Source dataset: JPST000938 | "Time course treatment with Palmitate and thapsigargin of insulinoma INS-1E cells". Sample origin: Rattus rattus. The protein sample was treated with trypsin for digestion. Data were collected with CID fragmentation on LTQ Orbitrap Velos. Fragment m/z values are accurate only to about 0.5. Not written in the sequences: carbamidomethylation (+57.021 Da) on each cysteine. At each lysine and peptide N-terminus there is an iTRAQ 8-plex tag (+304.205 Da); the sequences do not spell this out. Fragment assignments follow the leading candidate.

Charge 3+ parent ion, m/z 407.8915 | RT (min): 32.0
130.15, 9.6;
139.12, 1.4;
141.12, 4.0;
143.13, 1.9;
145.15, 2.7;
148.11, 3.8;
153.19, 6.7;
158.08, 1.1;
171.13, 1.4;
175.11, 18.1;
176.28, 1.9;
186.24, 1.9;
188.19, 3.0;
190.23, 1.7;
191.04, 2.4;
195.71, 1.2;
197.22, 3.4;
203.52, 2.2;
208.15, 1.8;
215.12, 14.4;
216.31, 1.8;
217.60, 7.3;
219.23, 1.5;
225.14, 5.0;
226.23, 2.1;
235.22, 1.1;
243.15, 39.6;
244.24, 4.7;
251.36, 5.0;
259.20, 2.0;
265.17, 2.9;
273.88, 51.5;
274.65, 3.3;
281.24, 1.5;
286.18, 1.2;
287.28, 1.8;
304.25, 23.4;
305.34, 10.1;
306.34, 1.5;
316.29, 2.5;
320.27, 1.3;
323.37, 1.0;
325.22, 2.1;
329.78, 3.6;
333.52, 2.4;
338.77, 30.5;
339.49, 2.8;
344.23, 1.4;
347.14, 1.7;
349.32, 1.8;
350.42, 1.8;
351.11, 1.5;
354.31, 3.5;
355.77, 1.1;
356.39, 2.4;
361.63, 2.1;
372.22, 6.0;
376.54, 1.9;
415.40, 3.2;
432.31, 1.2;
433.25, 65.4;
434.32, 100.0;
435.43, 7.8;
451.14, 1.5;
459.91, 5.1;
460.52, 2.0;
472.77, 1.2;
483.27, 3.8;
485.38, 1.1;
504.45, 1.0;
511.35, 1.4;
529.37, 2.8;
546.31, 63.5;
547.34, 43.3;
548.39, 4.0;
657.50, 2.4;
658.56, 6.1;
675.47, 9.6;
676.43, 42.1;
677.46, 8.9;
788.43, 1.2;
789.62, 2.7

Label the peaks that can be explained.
[(175.11, "y1 +R"), (304.25, "y2 +E"), (433.25, "y3 +E"), (546.31, "y4 +I"), (273.88, "y4++"), (675.47, "y5 +E"), (434.32, "b1 +E"), (676.43, "b3 +LE"), (789.62, "b4 +I"), (459.91, "b5++ +E"), (435.43, "b1 M+1"), (677.46, "b3 M+1")]

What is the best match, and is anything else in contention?
ELEIEER
Certainty: 0.99

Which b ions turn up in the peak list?
b1, b3, b4 and b5.

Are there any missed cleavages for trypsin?
None.

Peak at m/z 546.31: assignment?
Assignment for m/z 546.31: y4, i.e. the last 4 residues (IEER), charge 1+.